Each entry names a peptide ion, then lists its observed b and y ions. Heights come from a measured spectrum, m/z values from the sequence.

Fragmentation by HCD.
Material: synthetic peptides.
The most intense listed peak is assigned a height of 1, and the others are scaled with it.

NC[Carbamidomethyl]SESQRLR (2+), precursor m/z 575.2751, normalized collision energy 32
175.119 1.000 [y1]
275.081 0.865 [b2]
288.203 0.240 [y2]
330.201 0.552 [y5²⁺]
362.113 0.115 [b3]
394.722 0.052 [y6²⁺]
431.677 0.042 [b7²⁺]
438.238 0.219 [y7²⁺]
444.304 0.042 [y3]
491.155 0.083 [b4]
518.254 0.458 [y8²⁺]
578.188 0.052 [b5]
788.437 0.083 [y6]
862.347 0.354 [b7]
875.469 0.281 [y7]
975.431 0.385 [b8]
1035.500 0.042 [y8]

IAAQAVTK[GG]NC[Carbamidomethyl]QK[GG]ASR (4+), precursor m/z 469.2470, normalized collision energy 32
175.119 0.200 [y1]
185.128 0.420 [b2]
256.166 0.070 [b3]
262.151 0.350 [y2]
288.167 0.050 [y4²⁺]
333.188 0.670 [y3]
384.224 0.180 [b4]
432.211 0.160 [y6²⁺]
455.261 0.240 [b5]
489.233 0.070 [y7²⁺]
575.326 0.560 [y4]
610.302 0.420 [y8²⁺]
660.826 1.000 [y9²⁺]
703.385 0.270 [y5]
710.360 0.280 [y10²⁺]
745.878 0.380 [y11²⁺]
863.415 0.410 [y6]
977.458 0.930 [y7]
1219.596 0.090 [y8]

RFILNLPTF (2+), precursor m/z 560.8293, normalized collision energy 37
166.086 0.140 [y1]
267.134 0.190 [y2]
304.177 0.020 [b2]
322.698 0.020 [b5²⁺]
364.187 0.270 [y3]
417.261 0.130 [b3]
477.271 0.010 [y4]
530.345 0.150 [b4]
644.388 1.000 [b5]
757.472 0.530 [b6]
955.572 0.060 [b8]

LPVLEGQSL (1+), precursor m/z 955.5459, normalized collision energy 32
132.102 0.020 [y1]
211.144 0.430 [b2]
219.134 0.040 [y2]
310.213 1.000 [b3]
347.193 0.020 [y3]
404.214 0.020 [y4]
423.297 0.310 [b4]
533.257 0.040 [y5]
552.339 0.290 [b5]
609.361 0.090 [b6]
646.341 0.080 [y6]
737.419 0.110 [b7]
824.451 0.060 [b8]
842.462 0.100 [y8]

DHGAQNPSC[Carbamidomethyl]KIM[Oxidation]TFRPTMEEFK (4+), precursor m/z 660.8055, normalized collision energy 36
147.113 0.600 [y1]
253.093 1.000 [b2]
255.109 0.020 [b5²⁺]
294.181 0.470 [y2]
310.115 0.190 [b3]
312.130 0.040 [b6²⁺]
360.657 0.020 [b7²⁺]
381.152 0.160 [b4]
404.173 0.030 [b8²⁺]
423.224 0.050 [y3]
509.210 0.190 [b5]
552.266 0.030 [y4]
587.272 0.020 [b15³⁺]
592.792 0.030 [y9²⁺]
604.777 0.020 [b11²⁺]
611.961 0.030 [y14³⁺]
623.253 0.390 [b6]
643.316 0.070 [y10²⁺]
673.323 0.070 [y16³⁺]
711.337 0.020 [y17³⁺]
716.834 0.070 [y11²⁺]
773.376 0.100 [y12²⁺]
796.710 0.050 [y20³⁺]
807.338 0.020 [b8]
837.423 0.070 [y13²⁺]
881.407 0.060 [y7]
917.438 0.070 [y14²⁺]
960.954 0.050 [y15²⁺]
1009.481 0.070 [y16²⁺]
1285.625 0.020 [y10]

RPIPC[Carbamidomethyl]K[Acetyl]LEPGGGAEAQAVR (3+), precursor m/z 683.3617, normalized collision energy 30
175.119 0.040 [y1]
254.161 0.050 [b2]
274.187 0.020 [y2]
345.224 0.030 [y3]
367.245 0.290 [b3]
397.721 0.170 [b6²⁺]
454.263 0.120 [b7²⁺]
473.283 0.040 [y4]
506.762 0.890 [y11²⁺]
518.784 0.140 [b8²⁺]
544.320 0.140 [y5]
624.329 0.050 [b5]
673.363 0.120 [y6]
744.400 0.050 [y7]
794.434 0.210 [b6]
801.421 0.080 [y8]
841.420 0.020 [y16²⁺]
858.443 0.140 [y9]
907.518 0.180 [b7]
915.464 0.280 [y10]
1012.517 1.000 [y11]
1036.561 0.620 [b8]
1141.560 0.080 [y12]
1254.644 0.020 [y13]

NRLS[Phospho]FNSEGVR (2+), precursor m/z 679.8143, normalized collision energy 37
175.119 1.000 [y1]
271.151 0.540 [b2]
274.187 0.060 [y2]
331.209 0.830 [y3]
384.235 0.150 [b3]
460.251 0.110 [y4]
547.283 0.200 [y5]
661.326 0.340 [y6]
808.395 0.430 [y7]

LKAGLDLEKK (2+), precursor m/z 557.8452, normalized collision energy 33
147.113 0.180 [y1]
242.186 0.210 [b2]
275.208 0.250 [y2]
313.223 0.080 [b3]
370.245 0.020 [b4]
404.250 0.070 [y3]
437.256 0.020 [y8²⁺]
483.329 0.010 [b5]
501.303 0.360 [y9²⁺]
517.334 0.140 [y4]
598.356 0.040 [b6]
632.361 0.080 [y5]
711.440 0.010 [b7]
802.467 0.280 [y7]
840.483 0.040 [b8]
873.504 1.000 [y8]
968.578 0.030 [b9]
1001.599 0.050 [y9]

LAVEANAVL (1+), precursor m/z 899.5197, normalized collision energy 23
284.197 0.020 [b3]
413.239 0.070 [b4]
416.250 0.010 [y4]
484.277 0.140 [b5]
487.287 0.050 [y5]
598.320 0.230 [b6]
616.330 0.070 [y6]
669.357 1.000 [b7]
715.398 0.060 [y7]
768.425 0.980 [b8]

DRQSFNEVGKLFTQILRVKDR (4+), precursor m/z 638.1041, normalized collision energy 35
175.119 0.682 [y1]
374.672 0.091 [b6²⁺]
439.194 0.182 [b7²⁺]
487.226 0.091 [b4]
506.316 0.091 [y12³⁺]
525.323 0.182 [y13³⁺]
558.346 0.136 [y14³⁺]
564.846 0.182 [y9²⁺]
639.374 0.227 [y16³⁺]
694.922 0.864 [y11²⁺]
748.337 0.182 [b6]
758.970 0.136 [y12²⁺]
787.480 1.000 [y13²⁺]
792.432 0.091 [b20³⁺]
837.015 0.182 [y14²⁺]
877.380 0.364 [b7]
976.448 0.091 [b8]
1033.470 0.091 [b9]